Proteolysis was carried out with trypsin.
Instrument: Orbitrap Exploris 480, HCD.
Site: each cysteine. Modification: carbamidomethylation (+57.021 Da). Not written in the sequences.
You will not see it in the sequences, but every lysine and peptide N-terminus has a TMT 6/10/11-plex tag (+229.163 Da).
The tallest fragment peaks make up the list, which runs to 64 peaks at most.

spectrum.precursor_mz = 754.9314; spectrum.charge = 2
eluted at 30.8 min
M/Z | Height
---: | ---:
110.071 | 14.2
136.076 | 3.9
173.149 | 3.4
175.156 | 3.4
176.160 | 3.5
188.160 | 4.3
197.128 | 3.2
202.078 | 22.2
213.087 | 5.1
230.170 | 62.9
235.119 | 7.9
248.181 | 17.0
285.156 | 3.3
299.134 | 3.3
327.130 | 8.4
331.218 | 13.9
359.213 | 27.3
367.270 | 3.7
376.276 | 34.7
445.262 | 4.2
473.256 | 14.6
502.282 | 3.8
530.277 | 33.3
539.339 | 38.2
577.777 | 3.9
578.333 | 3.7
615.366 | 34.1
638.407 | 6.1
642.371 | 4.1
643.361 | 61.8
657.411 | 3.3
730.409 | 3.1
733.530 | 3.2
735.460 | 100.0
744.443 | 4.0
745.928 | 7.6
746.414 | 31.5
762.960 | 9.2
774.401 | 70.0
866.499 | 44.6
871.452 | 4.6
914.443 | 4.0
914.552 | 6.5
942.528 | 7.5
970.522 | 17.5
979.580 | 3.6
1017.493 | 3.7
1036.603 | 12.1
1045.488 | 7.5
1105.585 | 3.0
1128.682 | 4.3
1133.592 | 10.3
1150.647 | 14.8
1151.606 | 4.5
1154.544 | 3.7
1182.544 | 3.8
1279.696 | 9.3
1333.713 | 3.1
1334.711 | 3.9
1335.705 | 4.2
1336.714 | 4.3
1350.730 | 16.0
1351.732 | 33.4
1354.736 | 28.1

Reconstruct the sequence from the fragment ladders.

Precursor (2+) at m/z 754.9314: neutral mass 1507.848 Da.

The y ladder begins at 19.018 (water plus a proton) and is read from the C-terminus:
y1 376.276: +357.258 = K(+229.16)
y2 539.339: +163.063 = Y
y3 638.407: +99.068 = V
y4 735.460: +97.053 = P
y5 866.499: +131.039 = M
y6 979.580: +113.081 = L/I
y7 1036.603: +57.023 = G
y8 1150.647: +114.044 = N
Last y ion to MH+: 358.21 = E with the terminal +229.16

b ladder, starting at 1.007 for a proton, read from the N-terminus:
b1 359.213: +358.206 = E with the terminal +229.16
b2 473.256: +114.043 = N
b3 530.277: +57.021 = G
b4 643.361: +113.084 = L/I
b5 774.401: +131.040 = M
b6 871.452: +97.051 = P
b7 970.522: +99.070 = V
b8 1133.592: +163.070 = Y
Step from the last b ion to MH+ less water: 357.25 = K(+229.16)

Answer: the peptide is ENGIMPVYK, with calculated mass 1507.847 Da. The masses do not tell L from I, so that choice is not read from the ladders.

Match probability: 99%
Peak labels: 735.460 y4; 774.401 b5; 230.170 whole tag; 643.361 b4; 866.499 y5; 539.339 y2; 376.276 y1; 615.366 a4; 530.277 b3; 746.414 precursor-NH3++; 359.213 b1; 970.522 b7; 1150.647 y8; 473.256 b2; 331.218 a1; 1036.603 y7; 1133.592 b8; 745.928 precursor-H2O++; 942.528 a7; 638.407 y3; 871.452 b6; 445.262 a2; 136.076 Imm-Y; 502.282 a3; 979.580 y6; 285.156 int(NGI); 197.128 int(PV); 1105.585 a8